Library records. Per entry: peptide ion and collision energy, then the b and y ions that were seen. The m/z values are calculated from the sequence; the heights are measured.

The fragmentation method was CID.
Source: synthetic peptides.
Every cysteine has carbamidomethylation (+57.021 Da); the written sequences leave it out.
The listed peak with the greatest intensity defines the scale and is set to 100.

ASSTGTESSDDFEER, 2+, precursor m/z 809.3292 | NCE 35
<pre>
  304.162/10 = y_2
  347.156/2 = b_4
  404.178/2 = b_5
  433.204/11 = y_3
  449.183/2 = y_7 2+
  505.225/7 = b_6
  557.220/5 = y_9 2+
  580.273/35 = y_4
  607.744/5 = y_10 2+
  634.268/11 = b_7
  636.255/9 = y_11 2+
  686.779/25 = y_12 2+
  695.299/25 = y_5
  721.300/34 = b_8
  730.295/34 = y_13 2+
  897.358/37 = y_7
  923.359/5 = b_10
  984.391/100 = y_8
  1038.386/15 = b_11
  1113.433/39 = y_9
  1185.454/5 = b_12
  1214.481/24 = y_10
  1271.502/33 = y_11
  1314.497/8 = b_13
  1372.550/6 = y_12
  1443.539/6 = b_14
  1459.582/1 = y_13
</pre>

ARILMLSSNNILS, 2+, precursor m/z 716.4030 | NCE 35
<pre>
  219.134/4 = y_2
  228.146/2 = b_2
  332.218/2 = y_3
  341.230/4 = b_3
  393.239/1 = b_7 2+
  446.261/2 = y_4
  454.314/10 = b_4
  493.776/1 = b_9 2+
  550.798/33 = b_10 2+
  560.304/2 = y_5
  585.354/22 = b_5
  607.340/100 = b_11 2+
  647.336/7 = y_6
  663.882/74 = b_12 2+
  698.438/52 = b_6
  734.368/10 = y_7
  785.470/15 = b_7
  847.452/11 = y_8
  872.502/4 = b_8
  978.492/8 = y_9
  986.545/8 = b_9
  1091.577/2 = y_10
  1100.588/13 = b_10
  1204.661/2 = y_11
  1213.672/40 = b_11
  1326.756/1 = b_12
</pre>

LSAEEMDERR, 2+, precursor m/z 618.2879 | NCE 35
<pre>
  175.119/11 = y_1
  201.123/11 = b_2
  272.160/5 = b_3
  331.220/68 = y_2
  353.669/19 = y_5 2+
  401.203/15 = b_4
  418.190/65 = y_6 2+
  460.263/100 = y_3
  482.711/14 = y_7 2+
  518.230/31 = y_8 2+
  530.246/24 = b_5
  531.232/8 = b_9 2+
  561.746/37 = y_9 2+
  575.290/12 = y_4
  661.286/9 = b_6
  706.330/18 = y_5
  776.313/47 = b_7
  835.373/9 = y_6
  905.356/18 = b_8
  964.415/2 = y_7
  1035.452/2 = y_8
  1061.457/41 = b_9
  1122.484/1 = y_9
</pre>

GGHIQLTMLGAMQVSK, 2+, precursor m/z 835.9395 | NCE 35
<pre>
  252.109/1 = b_3
  333.213/1 = y_3
  365.193/1 = b_4
  417.231/3 = y_8 2+
  461.272/4 = y_4
  476.258/3 = b_9 2+
  493.252/2 = b_5
  533.275/3 = y_10 2+
  540.287/4 = b_11 2+
  592.312/29 = y_5
  606.336/22 = b_6
  663.349/21 = y_6
  707.383/9 = b_7
  710.389/4 = y_13 2+
  719.371/10 = b_14 2+
  720.371/45 = y_7
  807.429/100 = y_15 2+
  838.424/2 = b_8
  951.508/28 = b_9
  964.495/4 = y_9
  1008.530/1 = b_10
  1065.543/13 = y_10
  1079.567/21 = b_11
  1178.627/1 = y_11
  1210.607/7 = b_12
  1306.686/1 = y_12
  1338.666/1 = b_13
  1419.770/1 = y_13
  1437.734/1 = b_14
  1524.766/11 = b_15
  1556.829/1 = y_14
  1613.850/1 = y_15
</pre>

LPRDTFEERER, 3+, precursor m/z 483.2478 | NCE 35
<pre>
  175.119/16 = y_1
  184.126/1 = b_3 2+
  211.144/1 = b_2
  230.635/21 = y_3 2+
  295.156/100 = y_4 2+
  304.162/9 = y_2
  359.678/2 = y_5 2+
  365.698/1 = b_6 2+
  367.245/5 = b_3
  430.219/2 = b_7 2+
  433.212/7 = y_6 2+
  460.263/3 = y_3
  482.272/1 = b_4
  483.736/1 = y_7 2+
  494.740/1 = b_8 2+
  541.249/14 = y_8 2+
  572.791/15 = b_9 2+
  583.320/3 = b_5
  589.305/5 = y_4
  619.300/1 = y_9 2+
  637.312/38 = b_10 2+
  667.826/3 = y_10 2+
  718.348/2 = y_5
  730.388/5 = b_6
  859.431/41 = b_7
  865.416/1 = y_6
  966.464/1 = y_7
  988.473/5 = b_8
  1081.491/1 = y_8
  1144.575/1 = b_9
</pre>

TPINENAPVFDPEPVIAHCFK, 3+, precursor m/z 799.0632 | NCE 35
<pre>
  294.181/1 = y_2
  296.139/1 = y_4 2+
  312.192/2 = b_3
  331.658/1 = y_5 2+
  388.200/2 = y_6 2+
  426.235/2 = b_4
  437.734/1 = y_7 2+
  454.212/7 = y_3
  486.260/33 = y_8 2+
  550.781/2 = y_9 2+
  555.277/5 = b_5
  591.271/11 = y_4
  599.308/100 = y_10 2+
  656.821/15 = y_11 2+
  662.308/14 = y_5
  669.320/4 = b_6
  730.356/6 = y_12 2+
  740.357/23 = b_7
  775.392/18 = y_6
  779.890/2 = y_13 2+
  837.410/1 = b_8
  863.935/13 = y_15 2+
  874.460/3 = y_7
  920.956/19 = y_16 2+
  936.479/16 = b_9
  971.489/55 = b_18 2+
  971.513/55 = y_8
  985.477/9 = y_17 2+
  1051.504/2 = b_19 2+
  1083.547/8 = b_10
  1099.041/4 = y_19 2+
  1100.556/4 = y_9
  1147.567/1 = y_20 2+
  1197.609/27 = y_10
  1198.574/62 = b_11
  1295.627/1 = b_12
  1312.635/5 = y_11
  1424.669/12 = b_13
  1459.704/2 = y_12
  1521.722/1 = b_14
  1558.772/1 = y_13
  1620.790/1 = b_15
  1733.875/1 = b_16
</pre>

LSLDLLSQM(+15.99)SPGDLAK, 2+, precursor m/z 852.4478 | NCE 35
<pre>
  314.207/1 = b_3
  331.234/7 = y_3
  429.234/8 = b_4
  446.261/4 = y_4
  503.282/3 = y_5
  525.250/6 = y_10 2+
  542.318/16 = b_5
  600.335/63 = y_6
  638.334/6 = y_12 2+
  655.403/18 = b_6
  687.367/51 = y_7
  695.848/1 = y_13 2+
  742.435/6 = b_7
  752.390/11 = y_14 2+
  795.906/1 = y_15 2+
  834.403/43 = y_8
  870.493/9 = b_8
  962.461/17 = y_9
  1017.529/18 = b_9
  1049.493/100 = y_10
  1104.561/25 = b_10
  1162.577/36 = y_11
  1201.613/1 = b_11
  1258.635/3 = b_12
  1275.661/7 = y_12
  1373.662/14 = b_13
  1390.688/3 = y_13
  1486.746/10 = b_14
  1557.783/15 = b_15
</pre>

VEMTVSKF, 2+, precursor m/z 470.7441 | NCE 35
<pre>
  166.086/42 = y_1
  229.118/4 = b_2
  291.168/2 = y_5 2+
  294.181/9 = y_2
  360.159/1 = b_3
  381.213/2 = y_3
  388.205/34 = b_7 2+
  421.210/4 = y_7 2+
  461.206/100 = b_4
  480.282/1 = y_4
  560.275/1 = b_5
  581.329/1 = y_5
  647.307/7 = b_6
  712.370/2 = y_6
  775.402/47 = b_7
  841.412/1 = y_7
</pre>

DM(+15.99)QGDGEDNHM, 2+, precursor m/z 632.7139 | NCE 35
<pre>
  263.070/32 = b_2
  287.117/5 = y_2
  323.118/1 = y_5 2+
  391.128/17 = b_3
  401.160/14 = y_3
  409.143/2 = y_7 2+
  437.653/1 = y_8 2+
  448.150/13 = b_4
  501.683/16 = y_9 2+
  516.187/30 = y_4
  558.188/15 = b_10 2+
  563.177/30 = b_5
  575.200/68 = y_10 2+
  620.198/15 = b_6
  645.230/9 = y_5
  702.251/63 = y_6
  749.241/15 = b_7
  817.278/32 = y_7
  864.268/11 = b_8
  874.300/100 = y_8
  978.311/3 = b_9
  1002.358/47 = y_9
  1115.369/1 = b_10
  1149.394/1 = y_10
</pre>

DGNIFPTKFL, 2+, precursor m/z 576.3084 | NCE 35
<pre>
  173.056/1 = b_2
  279.170/19 = y_2
  287.099/25 = b_3
  303.186/1 = y_5 2+
  400.183/28 = b_4
  407.265/8 = y_3
  433.263/1 = y_7 2+
  437.227/2 = b_8 2+
  490.284/2 = y_8 2+
  508.313/3 = y_4
  510.761/21 = b_9 2+
  547.251/45 = b_5
  605.366/95 = y_5
  644.304/2 = b_6
  745.352/7 = b_7
  752.434/100 = y_6
  865.518/7 = y_7
  873.446/28 = b_8
  979.561/1 = y_8
  1020.515/25 = b_9
</pre>

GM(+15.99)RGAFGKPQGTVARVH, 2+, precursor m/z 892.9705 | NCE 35
<pre>
  361.165/12 = b_3
  411.208/3 = b_8 2+
  411.246/3 = y_3
  418.187/1 = b_4
  434.243/1 = y_8 2+
  482.283/8 = y_4
  482.770/2 = y_9 2+
  489.224/3 = b_5
  546.817/7 = y_10 2+
  581.352/10 = y_5
  636.292/8 = b_6
  648.862/1 = y_12 2+
  682.399/11 = y_6
  684.381/4 = y_13 2+
  687.851/2 = b_14 2+
  693.314/8 = b_7
  712.891/30 = y_14 2+
  739.421/15 = y_7
  765.902/83 = b_15 2+
  790.942/52 = y_15 2+
  815.436/100 = b_16 2+
  821.409/24 = b_8
  864.460/16 = y_16 2+
  867.480/9 = y_8
  918.461/3 = b_9
  964.532/70 = y_9
  1046.520/7 = b_10
  1092.627/26 = y_10
  1103.542/2 = b_11
  1149.649/17 = y_11
  1204.589/1 = b_12
  1296.717/6 = y_12
  1303.658/6 = b_13
  1367.754/8 = y_13
  1374.695/6 = b_14
  1424.776/60 = y_14
  1629.864/1 = b_16
</pre>

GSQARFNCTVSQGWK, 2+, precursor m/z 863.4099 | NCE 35
<pre>
  273.119/4 = b_3
  333.192/12 = y_2
  344.156/3 = b_4
  381.188/1 = b_7 2+
  390.214/28 = y_3
  403.214/3 = y_7 2+
  461.203/2 = b_8 2+
  483.229/3 = y_8 2+
  500.258/20 = b_5
  511.727/2 = b_9 2+
  518.272/10 = y_4
  540.251/3 = y_9 2+
  561.261/6 = b_10 2+
  605.304/83 = y_5
  613.785/3 = y_10 2+
  647.326/8 = b_6
  668.807/3 = b_12 2+
  691.835/4 = y_11 2+
  697.318/15 = b_13 2+
  704.373/22 = y_6
  761.369/26 = b_7
  790.357/18 = b_14 2+
  791.383/31 = y_13 2+
  805.420/16 = y_7
  834.899/9 = y_14 2+
  921.400/12 = b_8
  965.451/14 = y_8
  1022.447/23 = b_9
  1079.494/11 = y_9
  1121.516/100 = b_10
  1208.548/29 = b_11
  1226.562/19 = y_10
  1336.606/55 = b_12
  1382.663/1 = y_11
  1393.628/46 = b_13
  1453.700/2 = y_12
  1579.707/24 = b_14
  1581.759/3 = y_13
</pre>